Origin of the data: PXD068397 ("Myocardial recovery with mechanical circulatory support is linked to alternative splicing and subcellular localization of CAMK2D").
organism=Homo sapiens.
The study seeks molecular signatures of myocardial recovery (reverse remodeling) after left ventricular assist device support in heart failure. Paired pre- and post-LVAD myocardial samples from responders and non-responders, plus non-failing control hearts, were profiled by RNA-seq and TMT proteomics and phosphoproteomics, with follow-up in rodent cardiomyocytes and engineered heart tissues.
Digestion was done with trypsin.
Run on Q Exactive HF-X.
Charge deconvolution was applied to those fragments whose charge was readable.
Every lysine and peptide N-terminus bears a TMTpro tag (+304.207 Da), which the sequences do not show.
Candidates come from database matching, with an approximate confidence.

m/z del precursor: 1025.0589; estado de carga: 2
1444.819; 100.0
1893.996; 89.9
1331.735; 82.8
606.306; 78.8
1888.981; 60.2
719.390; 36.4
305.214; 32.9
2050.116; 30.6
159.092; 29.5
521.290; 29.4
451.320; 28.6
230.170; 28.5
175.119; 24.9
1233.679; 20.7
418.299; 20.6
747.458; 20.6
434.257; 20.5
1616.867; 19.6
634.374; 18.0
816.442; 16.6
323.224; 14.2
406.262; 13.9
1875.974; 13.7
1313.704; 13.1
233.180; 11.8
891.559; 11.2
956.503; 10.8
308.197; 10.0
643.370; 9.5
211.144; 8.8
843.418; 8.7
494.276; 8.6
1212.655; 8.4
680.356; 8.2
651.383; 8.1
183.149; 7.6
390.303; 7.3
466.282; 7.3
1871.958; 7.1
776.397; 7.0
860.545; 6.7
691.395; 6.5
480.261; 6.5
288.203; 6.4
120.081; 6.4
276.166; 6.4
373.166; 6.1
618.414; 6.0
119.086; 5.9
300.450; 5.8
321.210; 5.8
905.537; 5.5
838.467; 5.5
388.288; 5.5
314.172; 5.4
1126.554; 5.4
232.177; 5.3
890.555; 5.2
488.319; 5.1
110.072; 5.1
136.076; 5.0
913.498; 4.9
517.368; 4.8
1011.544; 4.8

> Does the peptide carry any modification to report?
Nope.

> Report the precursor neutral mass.
2048.103 Da, i.e. (m/z − 1.00728) × 2.

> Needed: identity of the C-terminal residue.
R, that is, arginine.

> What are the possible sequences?
EGDLPPLWWYIVTR
Confidence: 99%
Other possibilities: none close

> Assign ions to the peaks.
imm Y at 136.076; imm W at 159.092; y1 at 175.119; y2 at 276.166; cleaved tag at 305.214; int(LPP) at 308.197; a1 at 406.262; b1 at 434.257; y4 at 488.319; int(PPLW) at 494.276; b3 at 606.306; y5 at 651.383; int(PPLWW) at 680.356; a4 at 691.395; b4 at 719.390; b5 at 816.442; int(PPLWWY) at 843.418; b6 at 913.498; b8 at 1212.655; y9 at 1233.679; y10-NH3 at 1313.704